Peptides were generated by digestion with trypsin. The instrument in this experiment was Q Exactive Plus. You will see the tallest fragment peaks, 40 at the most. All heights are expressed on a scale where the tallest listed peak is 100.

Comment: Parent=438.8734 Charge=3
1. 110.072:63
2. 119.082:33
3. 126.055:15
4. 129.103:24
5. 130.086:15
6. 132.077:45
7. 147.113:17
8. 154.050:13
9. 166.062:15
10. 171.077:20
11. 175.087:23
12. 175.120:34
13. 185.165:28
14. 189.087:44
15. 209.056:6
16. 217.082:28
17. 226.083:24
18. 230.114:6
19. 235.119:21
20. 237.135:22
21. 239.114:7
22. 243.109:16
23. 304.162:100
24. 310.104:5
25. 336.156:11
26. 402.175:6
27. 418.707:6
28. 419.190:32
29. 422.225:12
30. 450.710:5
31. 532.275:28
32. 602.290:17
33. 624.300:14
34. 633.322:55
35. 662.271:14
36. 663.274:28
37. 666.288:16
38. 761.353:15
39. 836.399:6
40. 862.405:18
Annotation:
- 110.07: imm H
- 189.09: a2
- 217.08: b2
- 129.10: y1-18
- 862.41: y7
- 147.11: y1
- 130.09: y1-17
- 761.35: y6
- 624.30: y5
- 422.23: y4
Putative IDs: {"SEVHTHW[Oxidation]SSTK": 0.90}
Mods: oxidation on W7; Formula: C56H83N17O20; Precursor mass error: -1.3 ppm; Matched intensity: 27%; Backbone bonds with an ion: 6 of 10; Measured neutral mass: 1313.598 Da